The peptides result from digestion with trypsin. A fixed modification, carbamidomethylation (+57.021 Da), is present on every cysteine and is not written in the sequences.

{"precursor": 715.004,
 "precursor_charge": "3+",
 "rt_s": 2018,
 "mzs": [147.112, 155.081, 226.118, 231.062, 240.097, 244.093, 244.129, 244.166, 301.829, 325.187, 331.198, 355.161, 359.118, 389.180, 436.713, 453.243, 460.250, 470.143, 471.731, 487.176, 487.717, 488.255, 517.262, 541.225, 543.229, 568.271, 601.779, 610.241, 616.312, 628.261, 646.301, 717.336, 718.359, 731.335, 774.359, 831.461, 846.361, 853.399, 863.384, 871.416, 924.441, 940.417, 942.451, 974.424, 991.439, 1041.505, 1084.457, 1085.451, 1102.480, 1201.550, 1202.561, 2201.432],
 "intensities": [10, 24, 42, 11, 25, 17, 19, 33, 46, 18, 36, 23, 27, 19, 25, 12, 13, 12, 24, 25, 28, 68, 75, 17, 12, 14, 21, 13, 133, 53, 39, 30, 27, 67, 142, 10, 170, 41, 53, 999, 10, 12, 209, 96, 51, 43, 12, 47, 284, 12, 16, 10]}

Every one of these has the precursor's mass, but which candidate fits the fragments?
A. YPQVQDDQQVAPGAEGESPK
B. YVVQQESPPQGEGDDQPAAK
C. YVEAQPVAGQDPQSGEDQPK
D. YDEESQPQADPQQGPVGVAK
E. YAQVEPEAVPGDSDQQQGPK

Best fit: A

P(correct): 98%
Fragment matches:
* 147.112 = y1
* 155.081 = int PG
* 226.118 = int PQ
* 231.062 = int DD
* 244.093 = int QD
* 244.166 = y2
* 325.187 = int PQV
* 331.198 = y3
* 355.161 = int PGAE
* 359.118 = int QDD
* 389.180 = b3
* 453.243 = int PQVQ
* 471.731 = y10^2
* 487.176 = int QDDQ
* 488.255 = b4
* 517.262 = y5
* 541.225 = int PGAEGE
* 568.271 = int PQVQD
* 616.312 = b5
* 646.301 = y6
* 717.336 = y7
* 731.335 = b6
* 774.359 = y8
* 846.361 = b7
* 853.399 = y9-H2O
* 871.416 = y9
* 924.441 = y10-H2O
* 942.451 = y10
* 974.424 = b8
* 1084.457 = b9-H2O
* 1085.451 = b9-NH3
* 1102.480 = b9
* 1201.550 = b10
* 1202.561 = b10 isotope